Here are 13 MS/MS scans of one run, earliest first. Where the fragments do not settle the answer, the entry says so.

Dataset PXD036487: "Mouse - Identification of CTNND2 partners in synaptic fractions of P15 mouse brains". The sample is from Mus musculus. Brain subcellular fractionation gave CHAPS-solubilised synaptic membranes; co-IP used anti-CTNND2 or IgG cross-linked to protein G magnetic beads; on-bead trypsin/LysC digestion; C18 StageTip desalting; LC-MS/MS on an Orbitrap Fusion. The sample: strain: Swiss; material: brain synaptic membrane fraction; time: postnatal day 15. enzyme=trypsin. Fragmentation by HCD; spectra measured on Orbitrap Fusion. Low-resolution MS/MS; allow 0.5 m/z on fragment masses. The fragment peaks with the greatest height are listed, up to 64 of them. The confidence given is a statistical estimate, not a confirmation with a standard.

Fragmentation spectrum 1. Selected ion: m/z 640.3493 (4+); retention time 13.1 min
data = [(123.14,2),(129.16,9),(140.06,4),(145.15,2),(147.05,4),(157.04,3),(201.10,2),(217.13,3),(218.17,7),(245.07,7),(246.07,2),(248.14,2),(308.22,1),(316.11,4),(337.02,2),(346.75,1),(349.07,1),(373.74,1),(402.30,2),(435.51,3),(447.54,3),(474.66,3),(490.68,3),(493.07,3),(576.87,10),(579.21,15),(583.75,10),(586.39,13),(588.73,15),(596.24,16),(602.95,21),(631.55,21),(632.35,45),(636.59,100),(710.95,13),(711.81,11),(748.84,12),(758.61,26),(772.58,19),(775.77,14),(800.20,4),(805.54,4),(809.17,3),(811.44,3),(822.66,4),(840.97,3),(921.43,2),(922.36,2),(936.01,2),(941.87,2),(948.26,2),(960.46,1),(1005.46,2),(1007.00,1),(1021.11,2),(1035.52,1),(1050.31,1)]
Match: FPSTGVDTMPYWNLLPPKRPIK as its M+1 isotope (uncertain, 40%)
Assignments: 129.16: y1-H2O, 147.05: y1, 245.07: b2, 588.73: y10^2+, 748.84: b13^2+, 811.44: y13^2+

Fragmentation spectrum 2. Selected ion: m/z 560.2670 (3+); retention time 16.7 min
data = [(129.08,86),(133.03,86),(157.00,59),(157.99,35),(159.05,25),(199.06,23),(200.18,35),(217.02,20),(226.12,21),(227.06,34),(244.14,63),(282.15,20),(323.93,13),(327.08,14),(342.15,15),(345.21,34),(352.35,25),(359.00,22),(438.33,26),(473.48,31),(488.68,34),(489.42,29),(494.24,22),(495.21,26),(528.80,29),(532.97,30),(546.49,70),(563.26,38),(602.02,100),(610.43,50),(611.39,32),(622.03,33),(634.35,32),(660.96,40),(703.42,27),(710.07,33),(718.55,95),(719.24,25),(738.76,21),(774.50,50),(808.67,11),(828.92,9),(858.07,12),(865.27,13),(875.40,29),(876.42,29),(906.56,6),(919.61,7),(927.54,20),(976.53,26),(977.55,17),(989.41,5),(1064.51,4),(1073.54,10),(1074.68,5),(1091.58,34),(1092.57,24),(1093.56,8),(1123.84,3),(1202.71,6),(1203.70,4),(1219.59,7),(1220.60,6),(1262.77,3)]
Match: DQDTQDTTATEKGLR (secure, 99%)
PTMs: none
Molecular formula: C66H111N21O30
Precursor error: -0.8 ppm
Assignments: 226.12: b2-H2O, 227.06: b2-NH3, 244.14: b2, 342.15: b3-NH3, 345.21: y3, 352.35: y6^2+ or b6^2+, 438.33: y8^2+, 488.68: b9^2+ or y9^2+, 546.49: y10^2+, 610.43: y11^2+, 660.96: y12^2+, 703.42: y6, 718.55: y13^2+, 774.50: y7, 875.40: y8, 976.53: y9, 977.55: y9 isotope, 1073.54: y10-H2O, 1074.68: y10-H2O isotope, 1091.58: y10, 1092.57: y10 isotope, 1202.71: y11-NH3, 1203.70: y11-NH3 isotope, 1219.59: y11, 1220.60: y11 isotope

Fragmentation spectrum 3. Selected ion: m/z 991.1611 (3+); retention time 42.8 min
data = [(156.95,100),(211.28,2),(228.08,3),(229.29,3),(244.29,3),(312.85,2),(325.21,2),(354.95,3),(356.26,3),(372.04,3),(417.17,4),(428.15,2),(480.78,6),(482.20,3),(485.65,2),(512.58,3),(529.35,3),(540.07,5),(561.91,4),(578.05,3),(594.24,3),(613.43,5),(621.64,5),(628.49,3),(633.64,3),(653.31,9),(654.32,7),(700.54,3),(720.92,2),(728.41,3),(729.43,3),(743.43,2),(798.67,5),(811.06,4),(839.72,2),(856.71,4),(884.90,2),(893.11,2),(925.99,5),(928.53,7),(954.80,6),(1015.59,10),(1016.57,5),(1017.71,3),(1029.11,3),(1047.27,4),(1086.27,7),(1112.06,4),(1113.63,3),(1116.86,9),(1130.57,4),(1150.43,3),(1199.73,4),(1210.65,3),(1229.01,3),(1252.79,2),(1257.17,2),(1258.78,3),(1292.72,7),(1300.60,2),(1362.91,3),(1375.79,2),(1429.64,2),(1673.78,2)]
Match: SQPELSTGKSALN(+0.98)SESASELELVAPAQAR (uncertain, 45%)
Assignments: 156.95: b3^2+, 229.29: y2-NH3, 356.26: y3-H2O, 613.43: y6, 743.43: b7, 928.53: b9, 1015.59: b10, 1016.57: b10 isotope, 1130.57: b22^2+, 1199.73: b12

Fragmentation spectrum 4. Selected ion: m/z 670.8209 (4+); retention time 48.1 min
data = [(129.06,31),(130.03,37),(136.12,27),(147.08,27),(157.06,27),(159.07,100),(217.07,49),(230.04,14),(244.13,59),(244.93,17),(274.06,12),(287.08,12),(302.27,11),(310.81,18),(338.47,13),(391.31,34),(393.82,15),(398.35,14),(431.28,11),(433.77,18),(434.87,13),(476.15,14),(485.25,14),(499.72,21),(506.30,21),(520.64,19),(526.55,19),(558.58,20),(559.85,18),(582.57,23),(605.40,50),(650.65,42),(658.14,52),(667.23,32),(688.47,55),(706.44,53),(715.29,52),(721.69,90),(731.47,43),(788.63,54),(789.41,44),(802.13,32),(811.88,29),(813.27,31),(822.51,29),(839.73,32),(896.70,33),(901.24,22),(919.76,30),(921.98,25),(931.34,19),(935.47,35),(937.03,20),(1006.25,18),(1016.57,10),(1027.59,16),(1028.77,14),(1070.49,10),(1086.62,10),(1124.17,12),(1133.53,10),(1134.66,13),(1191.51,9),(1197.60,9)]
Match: DEWFSRGKKPTEDPANDTVDFPK as its M+1 isotope (probable, 95%)
PTMs: none
Molecular formula: C119H175N31O40
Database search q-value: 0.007
Assignments: 129.06: y1-H2O, 147.08: y1, 159.07: W immonium, 217.07: a2, 244.13: y2, 391.31: y3, 431.28: b3, 506.30: y4, 526.55: b13^3+, 582.57: b15^3+, 605.40: y5, 667.23: b11^2+, 706.44: y6, 731.47: b12^2+, 935.47: y8, 1134.66: b9

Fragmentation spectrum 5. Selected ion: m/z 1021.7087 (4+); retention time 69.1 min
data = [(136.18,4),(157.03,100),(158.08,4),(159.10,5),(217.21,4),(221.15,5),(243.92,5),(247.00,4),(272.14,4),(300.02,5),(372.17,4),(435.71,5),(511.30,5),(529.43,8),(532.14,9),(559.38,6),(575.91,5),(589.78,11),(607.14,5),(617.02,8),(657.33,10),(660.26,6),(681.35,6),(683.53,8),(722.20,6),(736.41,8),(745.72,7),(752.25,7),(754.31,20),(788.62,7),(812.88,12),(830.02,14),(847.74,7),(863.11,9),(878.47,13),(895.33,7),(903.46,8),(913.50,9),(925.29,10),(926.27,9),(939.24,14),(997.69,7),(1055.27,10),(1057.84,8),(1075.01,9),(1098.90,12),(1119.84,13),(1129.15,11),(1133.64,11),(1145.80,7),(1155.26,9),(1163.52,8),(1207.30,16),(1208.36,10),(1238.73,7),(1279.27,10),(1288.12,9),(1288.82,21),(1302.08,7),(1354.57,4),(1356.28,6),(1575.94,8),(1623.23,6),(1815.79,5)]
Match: KGELMENDQDAM(+15.99)EYSSEEEEVDLQTALTGYQTKQR as its M+2 isotope (uncertain, 40%); alternatively KGELM(+15.99)ENDQDAMEYSSEEEEVDLQTALTGYQTKQR as its M+2 isotope (outside chance, 5%)
Assignments for the leading candidate: 136.18: Y immonium, 157.03: y1-H2O, 532.14: y4, 559.38: b5, 754.31: b13^2+ or y13^2+, 1055.27: y18^2+, 1119.84: y19^2+, 1163.52: y20^2+, 1279.27: b22-H2O^2+ or y22-H2O^2+, 1288.12: b22^2+ or y22^2+

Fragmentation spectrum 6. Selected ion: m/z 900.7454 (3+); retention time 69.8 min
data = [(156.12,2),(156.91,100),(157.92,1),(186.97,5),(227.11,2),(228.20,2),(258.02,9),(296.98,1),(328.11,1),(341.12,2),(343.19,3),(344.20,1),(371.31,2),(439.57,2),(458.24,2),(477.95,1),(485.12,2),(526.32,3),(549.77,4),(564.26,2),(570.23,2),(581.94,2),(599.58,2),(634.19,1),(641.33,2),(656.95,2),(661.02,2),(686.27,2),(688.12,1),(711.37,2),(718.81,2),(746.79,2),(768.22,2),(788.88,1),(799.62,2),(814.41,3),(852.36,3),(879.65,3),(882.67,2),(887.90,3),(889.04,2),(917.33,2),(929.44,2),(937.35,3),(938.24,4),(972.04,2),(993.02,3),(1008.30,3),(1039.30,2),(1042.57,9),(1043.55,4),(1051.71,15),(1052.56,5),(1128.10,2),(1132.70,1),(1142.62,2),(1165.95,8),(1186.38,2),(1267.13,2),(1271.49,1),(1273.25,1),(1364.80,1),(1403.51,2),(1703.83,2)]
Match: GEALGGNPMVAGFQDDVDIEDQTHGK (secure, 99%)
PTMs: none
Molecular formula: C113H174N32O43S
Precursor error: +0.4 ppm
Assignments: 186.97: b2, 258.02: b3, 549.77: y14^3+, 814.41: y7, 852.36: y15^2+, 937.35: y17^2+, 1008.30: b20^2+, 1042.57: y9, 1043.55: y9 isotope, 1051.71: y19^2+, 1165.95: y22^2+

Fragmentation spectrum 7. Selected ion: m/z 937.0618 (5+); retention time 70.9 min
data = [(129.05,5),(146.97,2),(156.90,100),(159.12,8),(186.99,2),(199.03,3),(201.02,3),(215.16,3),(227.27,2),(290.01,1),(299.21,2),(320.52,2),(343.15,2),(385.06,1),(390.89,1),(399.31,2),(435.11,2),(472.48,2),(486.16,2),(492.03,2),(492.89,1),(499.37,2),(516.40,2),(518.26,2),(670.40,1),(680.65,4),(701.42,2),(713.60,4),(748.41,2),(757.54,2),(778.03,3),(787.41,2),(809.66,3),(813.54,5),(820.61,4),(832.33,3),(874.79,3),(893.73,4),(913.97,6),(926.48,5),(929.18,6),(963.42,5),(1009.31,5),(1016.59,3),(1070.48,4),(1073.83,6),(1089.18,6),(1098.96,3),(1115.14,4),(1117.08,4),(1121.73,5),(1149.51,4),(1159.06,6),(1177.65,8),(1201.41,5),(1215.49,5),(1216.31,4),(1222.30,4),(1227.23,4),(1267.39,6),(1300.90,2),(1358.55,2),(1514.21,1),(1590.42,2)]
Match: TLEQLQEKDTGN(+0.98)IFSEPVPLSEVPDYLDHIKKPMDFFTMK (outside chance, 30%)
Assignments: 129.05: y1-H2O, 215.16: b2, 1016.59: y8, 1177.65: y19^2+

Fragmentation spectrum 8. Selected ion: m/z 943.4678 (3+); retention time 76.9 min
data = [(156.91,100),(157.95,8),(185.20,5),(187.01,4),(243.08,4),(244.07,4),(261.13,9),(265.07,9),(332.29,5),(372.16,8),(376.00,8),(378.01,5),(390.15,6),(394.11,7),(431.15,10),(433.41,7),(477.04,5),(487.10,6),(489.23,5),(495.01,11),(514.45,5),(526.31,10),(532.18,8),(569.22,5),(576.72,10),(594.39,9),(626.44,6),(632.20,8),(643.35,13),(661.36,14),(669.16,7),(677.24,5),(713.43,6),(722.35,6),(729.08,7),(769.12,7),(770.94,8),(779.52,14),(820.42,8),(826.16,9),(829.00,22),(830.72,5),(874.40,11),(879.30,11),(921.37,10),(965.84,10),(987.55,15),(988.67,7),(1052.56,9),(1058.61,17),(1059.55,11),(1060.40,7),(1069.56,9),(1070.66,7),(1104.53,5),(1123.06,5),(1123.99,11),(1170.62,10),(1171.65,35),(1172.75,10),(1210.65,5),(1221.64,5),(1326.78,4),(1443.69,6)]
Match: SQESHISNSVTSGENVIAIELELENK as its M+1 isotope (favoured, 65%); alternatively SQESHISNSVTSGEN(+0.98)VIAIELELENK (outside chance, 25%)
Assignments for the leading candidate: 261.13: y2, 372.16: y3-H2O, 390.15: y3, 526.31: b10-H2O^2+, 569.22: b5, 632.20: y5, 713.43: b14-H2O^2+, 722.35: b14^2+, 779.52: b15^2+, 829.00: b16^2+, 874.40: y7, 987.55: y8, 988.67: y8 isotope, 1052.56: b10-NH3, 1058.61: y9, 1059.55: y9 isotope, 1069.56: b10, 1070.66: b10 isotope, 1170.62: b11, 1171.65: y10, 1172.75: y10 isotope, 1210.65: b23-H2O^2+, 1443.69: b14

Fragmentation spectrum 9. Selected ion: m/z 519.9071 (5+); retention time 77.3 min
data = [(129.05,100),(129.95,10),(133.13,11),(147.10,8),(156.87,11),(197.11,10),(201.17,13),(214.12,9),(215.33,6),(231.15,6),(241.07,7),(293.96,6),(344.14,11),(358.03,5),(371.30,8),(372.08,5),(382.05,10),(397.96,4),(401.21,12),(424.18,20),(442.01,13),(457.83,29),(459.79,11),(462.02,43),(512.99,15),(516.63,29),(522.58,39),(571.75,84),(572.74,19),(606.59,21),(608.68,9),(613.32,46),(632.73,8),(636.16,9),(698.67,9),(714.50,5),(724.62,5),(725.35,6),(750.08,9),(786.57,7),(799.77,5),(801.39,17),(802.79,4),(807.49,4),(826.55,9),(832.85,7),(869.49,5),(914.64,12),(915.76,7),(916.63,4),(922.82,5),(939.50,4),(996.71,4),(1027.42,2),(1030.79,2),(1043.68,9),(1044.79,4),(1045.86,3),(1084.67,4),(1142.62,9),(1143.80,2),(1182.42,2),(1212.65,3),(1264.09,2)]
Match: GSSLGNAVNLAVLKLNEQGLLDKLK as its M+1 isotope (outside chance, 30%); alternatively GSSLGNAVN(+0.98)LAVLKLNEQGLLDKLK (outside chance, 25%); alternatively GSSLGN(+0.98)AVNLAVLKLNEQGLLDKLK (outside chance, 5%)
Assignments for the leading candidate: 129.05: y1-H2O, 147.10: y1, 214.12: b3-H2O, 371.30: y3-NH3, 457.83: y8^2+, 522.58: y9^2+, 636.16: y11^2+, 786.57: y7, 914.64: y8, 915.76: y8 isotope, 1043.68: y9, 1044.79: y9 isotope, 1182.42: y22^2+

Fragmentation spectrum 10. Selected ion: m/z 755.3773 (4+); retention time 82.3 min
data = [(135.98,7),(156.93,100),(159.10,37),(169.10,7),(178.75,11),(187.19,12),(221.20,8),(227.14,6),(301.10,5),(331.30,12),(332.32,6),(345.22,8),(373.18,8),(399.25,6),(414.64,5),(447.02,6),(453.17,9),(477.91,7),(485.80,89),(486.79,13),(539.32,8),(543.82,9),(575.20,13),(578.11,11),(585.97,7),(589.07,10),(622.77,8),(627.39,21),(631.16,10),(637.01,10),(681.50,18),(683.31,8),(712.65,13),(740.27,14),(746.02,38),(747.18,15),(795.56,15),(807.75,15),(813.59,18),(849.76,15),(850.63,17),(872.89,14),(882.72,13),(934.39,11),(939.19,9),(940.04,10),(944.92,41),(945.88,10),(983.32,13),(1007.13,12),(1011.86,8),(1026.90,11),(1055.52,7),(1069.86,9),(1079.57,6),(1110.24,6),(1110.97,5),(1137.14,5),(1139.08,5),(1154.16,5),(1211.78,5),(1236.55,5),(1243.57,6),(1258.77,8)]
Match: unknown

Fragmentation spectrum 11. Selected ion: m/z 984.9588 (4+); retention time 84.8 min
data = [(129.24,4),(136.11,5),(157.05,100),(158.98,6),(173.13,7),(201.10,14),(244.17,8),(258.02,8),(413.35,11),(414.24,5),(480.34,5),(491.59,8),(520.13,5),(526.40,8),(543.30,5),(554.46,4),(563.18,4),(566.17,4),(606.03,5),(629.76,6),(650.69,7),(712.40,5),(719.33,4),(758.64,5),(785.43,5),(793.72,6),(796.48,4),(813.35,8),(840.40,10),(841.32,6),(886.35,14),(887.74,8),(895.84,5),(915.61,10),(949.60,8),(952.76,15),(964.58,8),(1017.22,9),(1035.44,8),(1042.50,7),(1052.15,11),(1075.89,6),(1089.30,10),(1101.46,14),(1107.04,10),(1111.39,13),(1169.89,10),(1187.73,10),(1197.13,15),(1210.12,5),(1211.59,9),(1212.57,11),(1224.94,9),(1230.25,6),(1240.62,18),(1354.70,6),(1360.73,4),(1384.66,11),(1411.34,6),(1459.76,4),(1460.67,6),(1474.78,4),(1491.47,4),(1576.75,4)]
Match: AELDNELMEGKVQSGMGLILQGYESGSEEEGEIHEK as its M+1 isotope (favoured, 65%); alternatively AELDNELMEGKVQSGMGLILQ(+0.98)GYESGSEEEGEIHEK (outside chance, 10%)
Assignments for the leading candidate: 136.11: Y immonium, 173.13: a2, 201.10: b2, 413.35: y3, 526.40: y4, 543.30: b5, 712.40: y6, 785.43: b7, 840.40: y15^2+, 964.58: y27^3+, 1169.89: y32^3+, 1187.73: y22-H2O^2+, 1212.57: b11-H2O, 1459.76: y13, 1474.78: b28-H2O^2+

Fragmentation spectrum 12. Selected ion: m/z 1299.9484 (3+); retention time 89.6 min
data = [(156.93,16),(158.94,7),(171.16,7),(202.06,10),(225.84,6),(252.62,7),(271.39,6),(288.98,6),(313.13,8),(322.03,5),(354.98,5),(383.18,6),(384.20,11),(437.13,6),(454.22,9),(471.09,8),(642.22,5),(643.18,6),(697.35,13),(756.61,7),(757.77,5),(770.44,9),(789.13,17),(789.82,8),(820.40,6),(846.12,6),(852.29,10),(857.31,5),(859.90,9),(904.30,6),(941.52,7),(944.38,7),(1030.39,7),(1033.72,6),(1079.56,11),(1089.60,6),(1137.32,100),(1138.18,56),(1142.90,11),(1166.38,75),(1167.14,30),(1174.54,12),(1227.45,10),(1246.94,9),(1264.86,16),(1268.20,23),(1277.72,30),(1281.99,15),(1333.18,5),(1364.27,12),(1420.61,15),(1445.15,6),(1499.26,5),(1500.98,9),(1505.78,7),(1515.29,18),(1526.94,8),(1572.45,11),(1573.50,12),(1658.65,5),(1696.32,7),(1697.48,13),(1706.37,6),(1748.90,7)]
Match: NSSLSPGLNTSNGDGSETETTSAILASVKEQELQ(+0.98)FER (uncertain, 45%); alternatively NSSLSPGLNTSNGDGSETETTSAILASVKEQ(+0.98)ELQFER (uncertain, 40%)
Assignments for the leading candidate: 202.06: b2, 288.98: b3, 384.20: b4-H2O, 471.09: b5-H2O, 643.18: b7, 697.35: y11^2+, 756.61: b8, 789.82: y13^2+, 852.29: y23^3+ or b9-H2O, 859.90: b18^2+, 1079.56: y8, 1137.32: y32^3+, 1166.38: y33^3+, 1277.72: y23^2+, 1420.61: y26^2+, 1505.78: y28-H2O^2+, 1696.32: y32-H2O^2+, 1748.90: y33^2+

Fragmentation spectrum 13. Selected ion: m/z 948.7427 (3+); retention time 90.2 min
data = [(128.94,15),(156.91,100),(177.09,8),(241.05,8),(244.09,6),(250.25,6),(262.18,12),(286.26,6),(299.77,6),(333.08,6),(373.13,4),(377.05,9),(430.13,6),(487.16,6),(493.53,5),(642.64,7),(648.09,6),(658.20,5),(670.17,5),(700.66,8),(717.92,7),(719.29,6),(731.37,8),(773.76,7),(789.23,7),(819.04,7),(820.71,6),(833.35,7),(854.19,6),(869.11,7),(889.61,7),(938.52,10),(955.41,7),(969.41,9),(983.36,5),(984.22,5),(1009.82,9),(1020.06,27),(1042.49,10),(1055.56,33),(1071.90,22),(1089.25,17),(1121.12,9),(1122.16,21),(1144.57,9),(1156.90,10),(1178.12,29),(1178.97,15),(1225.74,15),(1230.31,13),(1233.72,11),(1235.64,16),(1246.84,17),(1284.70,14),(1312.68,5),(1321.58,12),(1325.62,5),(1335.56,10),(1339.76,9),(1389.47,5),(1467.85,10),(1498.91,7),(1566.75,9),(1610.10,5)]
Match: no confident match